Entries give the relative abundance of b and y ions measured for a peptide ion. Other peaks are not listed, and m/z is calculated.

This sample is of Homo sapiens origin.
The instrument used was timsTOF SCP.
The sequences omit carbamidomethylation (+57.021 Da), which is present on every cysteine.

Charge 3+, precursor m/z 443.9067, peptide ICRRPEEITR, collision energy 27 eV
* 276.17 -> 2473 y2
* 293.67 -> 8213 b4^2
* 372.70 -> 6001 y6^2
* 389.25 -> 4631 y3
* 406.71 -> 3684 b6^2
* 430.22 -> 10000 b3
* 450.75 -> 8687 y7^2
* 471.23 -> 5317 b7^2
* 518.29 -> 3210 y4
* 527.78 -> 6001 b8^2
* 528.80 -> 5630 y8^2
* 578.30 -> 3948 b9^2
* 586.32 -> 4158 b4
* 647.34 -> 3525 y5
* 744.39 -> 4946 y6

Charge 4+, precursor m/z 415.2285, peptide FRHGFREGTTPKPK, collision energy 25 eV
* 244.17 -> 7666 y2
* 304.18 -> 9927 b2
* 372.26 -> 6353 y3
* 401.22 -> 9414 b6^2
* 441.24 -> 6426 b3
* 465.74 -> 10000 b7^2
* 469.31 -> 7153 y4
* 494.25 -> 8320 b8^2
* 498.26 -> 6787 b4
* 544.77 -> 7593 b9^2
* 570.36 -> 4087 y5
* 580.82 -> 1752 y10^2
* 595.30 -> 7954 b10^2
* 645.33 -> 4600 b5
* 671.41 -> 6494 y6
* 677.86 -> 3870 y12^2

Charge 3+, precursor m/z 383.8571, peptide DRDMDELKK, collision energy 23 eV
* 272.14 -> 4487 b2
* 275.21 -> 2874 y2
* 317.12 -> 6221 b5^2
* 381.64 -> 5117 b6^2
* 387.16 -> 8110 b3
* 388.29 -> 4607 y3
* 502.23 -> 4607 b8^2
* 517.33 -> 4331 y4
* 517.77 -> 3582 y8^2
* 518.20 -> 8267 b4
* 632.36 -> 4724 y5
* 633.23 -> 10000 b5
* 762.27 -> 3938 b6
* 875.36 -> 3503 b7

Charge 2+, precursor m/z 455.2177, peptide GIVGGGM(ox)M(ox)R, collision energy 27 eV
* 327.20 -> 2125 b4
* 526.21 -> 3667 y4
* 583.23 -> 3875 y5
* 640.25 -> 10000 y6
* 739.32 -> 4041 y7

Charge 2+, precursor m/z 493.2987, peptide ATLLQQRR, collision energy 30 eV
* 286.18 -> 7334 b3
* 399.26 -> 6001 b4
* 459.28 -> 7036 y3
* 527.32 -> 6221 b5
* 587.34 -> 10000 y4
* 700.42 -> 5259 y5
* 811.48 -> 1777 b7
* 813.51 -> 1926 y6

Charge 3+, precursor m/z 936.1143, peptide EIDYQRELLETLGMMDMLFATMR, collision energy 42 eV
* 243.13 -> 2319 b2
* 407.21 -> 8623 y3
* 478.24 -> 8188 y4
* 558.26 -> 6089 y9^2
* 580.80 -> 7100 b9^2
* 625.31 -> 10000 y5
* 645.32 -> 8550 b10^2
* 649.28 -> 4058 b5
* 652.29 -> 6592 y11^2
* 695.85 -> 6523 b11^2
* 738.40 -> 5435 y6
* 759.35 -> 4709 y13^2
* 780.90 -> 2537 b13^2
* 805.38 -> 3262 b6
* 823.87 -> 6450 y14^2
* 846.42 -> 5435 b14^2
* 869.44 -> 3044 y7
* 969.45 -> 8115 b16^2
* 984.46 -> 4783 y8
* 1047.51 -> 4421 b8
* 1115.50 -> 3914 y9
* 1160.59 -> 6377 b9
* 1282.60 -> 652 y21^2
* 1289.64 -> 4783 b10
* 1303.57 -> 5220 y11

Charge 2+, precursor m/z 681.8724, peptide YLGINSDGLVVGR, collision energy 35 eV
* 232.14 -> 5967 y2
* 277.15 -> 6021 b2
* 331.21 -> 10000 y3
* 334.18 -> 3193 b3
* 430.28 -> 5132 y4
* 447.26 -> 2042 b4
* 543.36 -> 7539 y5
* 561.30 -> 3088 b5
* 600.38 -> 4607 y6
* 648.34 -> 2356 b6
* 715.41 -> 5552 y7
* 763.36 -> 2776 b7
* 802.44 -> 6597 y8
* 916.48 -> 8848 y9
* 1029.57 -> 2042 y10
* 1032.54 -> 3298 b10
* 1086.59 -> 4607 y11

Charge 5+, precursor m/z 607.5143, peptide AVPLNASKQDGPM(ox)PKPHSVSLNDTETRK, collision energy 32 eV
* 303.21 -> 4814 y2
* 375.19 -> 5122 y6^2
* 404.26 -> 6729 y3
* 532.27 -> 5557 y9^2
* 533.30 -> 10000 y4
* 581.81 -> 4321 y10^2
* 634.35 -> 4260 y5
* 742.38 -> 6172 y13^2
* 749.38 -> 4260 y6
* 854.95 -> 4011 y15^2
* 863.42 -> 5186 y7
* 892.96 -> 6357 b17^2
* 928.47 -> 5063 y16^2
* 976.51 -> 7158 y8
* 1029.53 -> 4814 b20^2
* 1063.54 -> 1235 y9

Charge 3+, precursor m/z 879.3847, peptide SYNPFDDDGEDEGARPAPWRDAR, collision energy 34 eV
* 246.16 -> 6929 y2
* 365.15 -> 4707 b3
* 691.36 -> 588 y12^2
* 724.29 -> 2942 b6
* 841.90 -> 6274 y15^2
* 899.42 -> 5034 y16^2
* 954.35 -> 2744 b8
* 1014.44 -> 6011 y18^2
* 1136.50 -> 10000 y20^2
* 1196.00 -> 5752 b21^2

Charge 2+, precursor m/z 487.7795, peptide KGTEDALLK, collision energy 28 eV
* 531.24 -> 7598 b5
* 559.34 -> 10000 y5
* 602.28 -> 6201 b6
* 715.36 -> 6401 b7
* 789.44 -> 4299 y7
* 828.45 -> 2000 b8
* 846.46 -> 7798 y8

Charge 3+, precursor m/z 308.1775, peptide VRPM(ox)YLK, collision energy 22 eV
* 256.18 -> 8555 b2
* 260.20 -> 5063 y2
* 334.18 -> 7632 y5^2
* 353.23 -> 7104 b3
* 423.26 -> 10000 y3
* 500.26 -> 7104 b4
* 570.30 -> 5854 y4
* 663.33 -> 2500 b5
* 667.35 -> 3486 y5

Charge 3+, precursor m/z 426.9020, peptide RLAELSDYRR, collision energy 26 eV
* 247.65 -> 8403 y3^2
* 270.19 -> 2048 b2
* 292.18 -> 4966 b5^2
* 305.16 -> 4653 y4^2
* 331.22 -> 1632 y2
* 341.23 -> 4688 b3
* 348.67 -> 3125 y5^2
* 405.22 -> 6182 y6^2
* 469.74 -> 3472 y7^2
* 470.27 -> 10000 b4
* 494.28 -> 1979 y3
* 505.26 -> 8716 y8^2
* 552.79 -> 7256 b9^2
* 561.80 -> 7324 y9^2
* 583.36 -> 7085 b5
* 609.31 -> 2257 y4
* 670.39 -> 1146 b6
* 696.34 -> 2812 y5
* 785.42 -> 3193 b7
* 809.43 -> 3818 y6
* 1009.51 -> 2466 y8

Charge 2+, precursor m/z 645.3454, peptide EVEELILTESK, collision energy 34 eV
* 234.14 -> 2683 y2
* 358.16 -> 1866 b3
* 363.19 -> 3877 y3
* 464.24 -> 2798 y4
* 487.20 -> 8164 b4
* 577.32 -> 9126 y5
* 600.29 -> 2012 b5
* 690.40 -> 10000 y6
* 713.37 -> 2041 b6
* 803.49 -> 3704 y7
* 932.53 -> 1924 y8
* 1061.57 -> 1720 y9
* 1160.64 -> 2012 y10